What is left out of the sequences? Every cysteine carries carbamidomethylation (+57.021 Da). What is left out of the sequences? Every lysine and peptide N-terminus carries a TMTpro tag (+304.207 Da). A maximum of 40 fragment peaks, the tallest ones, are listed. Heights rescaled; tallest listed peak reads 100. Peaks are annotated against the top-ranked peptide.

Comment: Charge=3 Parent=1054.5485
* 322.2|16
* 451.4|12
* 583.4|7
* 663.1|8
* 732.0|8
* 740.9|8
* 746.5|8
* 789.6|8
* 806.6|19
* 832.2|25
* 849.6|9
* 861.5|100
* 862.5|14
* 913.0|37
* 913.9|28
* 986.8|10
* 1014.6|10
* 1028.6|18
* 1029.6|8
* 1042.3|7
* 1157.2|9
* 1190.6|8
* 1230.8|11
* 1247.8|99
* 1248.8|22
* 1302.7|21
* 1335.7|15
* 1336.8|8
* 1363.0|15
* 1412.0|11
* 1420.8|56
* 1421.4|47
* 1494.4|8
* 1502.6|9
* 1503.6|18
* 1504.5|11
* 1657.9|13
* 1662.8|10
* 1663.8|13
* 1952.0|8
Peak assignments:
322.2,y2 +FR
1335.7,y12
986.8,y15²⁺ +GFK
1157.2,y18²⁺ +PDE
849.6,b5
1190.6,b8 +PDE
1247.8,b9 +G
1363.0,b20²⁺
1420.8,b21²⁺ +N(+0.98)
1494.4,b22²⁺ +F
789.6,y6-H2O
1042.3,y16-H2O²⁺
1412.0,b21-H2O²⁺
1248.8,b9 iso1
1336.8,y12 iso1
Best hit: ITSENPDEGFKPSSGTVQELN(+0.98)FR (confidence 85%)
Mods: deamidation on N21
Formula: C126[13C]14H219N31[15N]4O47
Precursor mass error: +2.0 ppm
Matched intensity: 39%
Bonds covered: 7 of 22
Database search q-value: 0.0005

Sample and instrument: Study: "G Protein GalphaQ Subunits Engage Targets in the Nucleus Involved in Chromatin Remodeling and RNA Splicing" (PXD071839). The sample originates from Homo sapiens. Proximity labeling screen to identify signaling partners of the G protein alpha subunit Galphaq in HEK293A cells using TurboID fused to wild-type or constitutively active (Q209L) Galphaq, with a plasma membrane-targeted TurboID-CaaX as a non-specific control, each in triplicate. Biotinylated proteins were captured by streptavidin and quantified by TMT10plex multiplexed LC-MS/MS. Sample conditions: strain: HEK293A; material: cells; extract: streptavidin pulldown of biotinylated proteins; multiplexed conditions: Galphaq(Q209L)-TurboID, Galphaq(wild type)-TurboID, TurboID-CaaX control. The protein sample was treated with trypsin for digestion. Recorded with CID fragmentation (instrument: Orbitrap Fusion). The fragment scans are low resolution (about ±0.5 m/z).